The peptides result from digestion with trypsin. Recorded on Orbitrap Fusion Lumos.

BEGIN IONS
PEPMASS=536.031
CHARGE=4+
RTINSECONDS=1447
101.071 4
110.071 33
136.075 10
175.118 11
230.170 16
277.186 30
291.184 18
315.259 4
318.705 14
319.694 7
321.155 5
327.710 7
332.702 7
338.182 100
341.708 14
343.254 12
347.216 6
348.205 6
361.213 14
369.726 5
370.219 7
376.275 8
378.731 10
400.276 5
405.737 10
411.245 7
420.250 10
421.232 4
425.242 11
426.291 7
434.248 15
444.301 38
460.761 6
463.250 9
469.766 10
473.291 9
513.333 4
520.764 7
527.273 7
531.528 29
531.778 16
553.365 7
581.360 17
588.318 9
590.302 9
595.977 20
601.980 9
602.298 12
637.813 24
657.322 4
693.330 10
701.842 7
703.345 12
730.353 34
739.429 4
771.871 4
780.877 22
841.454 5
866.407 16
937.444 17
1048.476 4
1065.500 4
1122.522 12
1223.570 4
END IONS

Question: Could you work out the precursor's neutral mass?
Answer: First m/z − 1.00728, then × 4: 2140.095 Da.

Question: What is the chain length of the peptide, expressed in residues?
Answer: 14 residues long.

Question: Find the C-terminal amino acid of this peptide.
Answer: R, that is, arginine.

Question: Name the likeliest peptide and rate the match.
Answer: [TMT6plex]-ITHTGQAYDDK[TMT6plex]DYR (prob. 99%)

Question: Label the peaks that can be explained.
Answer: 338.182 [y2]; 444.301 [b2]; 730.353 [y10++]; 110.071 [immonium H]; 531.528 [parent-H2O++++]; 637.813 [y8++]; 780.877 [y11++]; 291.184 [b3++]; 581.360 [b3]; 531.778 [parent-NH3++++]; 230.170 [whole tag]; 434.248 [b6++]; 361.213 [b5-H2O++]; 341.708 [b4++]; 703.345 [internal DDK[TMT6plex]D]; 602.298 [y7++]; 343.254 [b1]; 425.242 [b6-H2O++]; 175.118 [y1]; 469.766 [b7++]; 693.330 [y9-NH3++]; 136.075 [immonium Y]; 405.737 [y4++]; 601.980 [b12+++]; 588.318 [internal DDK[TMT6plex]]; 473.291 [internal DK[TMT6plex]]; 463.250 [y5++]; 426.291 [b2-H2O]; 701.842 [y9++]; 553.365 [a3]; 370.219 [b5++]; 332.702 [b4-H2O++]; 520.764 [y6++]; 460.761 [b7-H2O++]; 321.155 [y2-NH3]; 315.259 [a1]; 739.429 [b5]; 657.322 [b10-H2O++]; 771.871 [y11-H2O++]; 101.071 [immonium Q]

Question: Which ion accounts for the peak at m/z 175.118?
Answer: The ion y1 accounts for m/z 175.118: the last residue (R), charge 1+.